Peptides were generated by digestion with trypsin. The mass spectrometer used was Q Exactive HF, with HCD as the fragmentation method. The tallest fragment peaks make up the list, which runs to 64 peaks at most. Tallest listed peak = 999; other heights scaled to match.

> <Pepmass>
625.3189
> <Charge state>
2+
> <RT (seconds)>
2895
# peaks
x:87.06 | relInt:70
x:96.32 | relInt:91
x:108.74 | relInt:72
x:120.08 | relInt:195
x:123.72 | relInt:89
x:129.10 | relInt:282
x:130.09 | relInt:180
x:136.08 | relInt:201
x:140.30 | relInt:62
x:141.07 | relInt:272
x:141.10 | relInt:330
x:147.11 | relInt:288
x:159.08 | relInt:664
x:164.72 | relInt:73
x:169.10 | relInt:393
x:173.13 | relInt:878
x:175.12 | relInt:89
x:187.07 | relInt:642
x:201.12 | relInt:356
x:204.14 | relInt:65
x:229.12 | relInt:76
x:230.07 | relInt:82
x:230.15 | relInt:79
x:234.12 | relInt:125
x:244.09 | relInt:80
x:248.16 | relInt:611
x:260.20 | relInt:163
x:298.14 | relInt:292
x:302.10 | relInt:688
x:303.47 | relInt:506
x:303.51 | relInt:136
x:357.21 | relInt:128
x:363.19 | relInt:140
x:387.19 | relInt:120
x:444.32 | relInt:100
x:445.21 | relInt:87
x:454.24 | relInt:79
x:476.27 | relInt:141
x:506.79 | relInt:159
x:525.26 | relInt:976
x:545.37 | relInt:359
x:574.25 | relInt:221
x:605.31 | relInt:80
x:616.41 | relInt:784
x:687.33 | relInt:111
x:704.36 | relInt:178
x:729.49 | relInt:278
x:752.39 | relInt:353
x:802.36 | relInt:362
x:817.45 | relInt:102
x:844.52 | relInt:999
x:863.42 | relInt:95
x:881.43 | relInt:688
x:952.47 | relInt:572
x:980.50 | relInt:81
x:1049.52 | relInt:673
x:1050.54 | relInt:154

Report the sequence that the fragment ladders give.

The 2+ precursor at m/z 625.3189 corresponds to a neutral mass of 1248.623 Da.

Start at 19.018 (water plus a proton) and follow the y series from the C-terminus:
y1 147.11: +128.09 = K
y2 248.16: +101.05 = T
y3 363.19: +115.03 = D
y4 476.27: +113.08 = L/I
y5 605.31: +129.04 = E
y6 752.39: +147.08 = F
y7 881.43: +129.04 = E
y8 952.47: +71.04 = A
y9 1049.52: +97.05 = P
Final y -> MH+: 200.11 = tentatively L/I + S, or T + V, order unknown

Sequence with mass gaps: [gap 200.11]PAEFELDTK. L is written for L/I.

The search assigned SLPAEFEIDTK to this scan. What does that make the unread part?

200.11 Da is SL, whose residues add up to 200.116.
Calculated mass 1248.624 Da; observed 1248.623 Da.

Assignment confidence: secure, 99%
Annotated peaks: 120.08 (imm F) | 129.10 (y1-H2O+) | 130.09 (y1-NH3+) | 147.11 (y1+) | 173.13 (a2+) | 201.12 (b2+) | 230.15 (y2-H2O+) | 248.16 (y2+) | 298.14 (internal-PAE) | 363.19 (y3+) | 445.21 (internal-PAEF) | 476.27 (y4+) | 525.26 (y9++) | 574.25 (internal-PAEFE) | 605.31 (y5+) | 687.33 (internal-PAEFEI) | 752.39 (y6+) | 863.42 (y7-H2O+) | 881.43 (y7+) | 952.47 (y8+) | 1049.52 (y9+)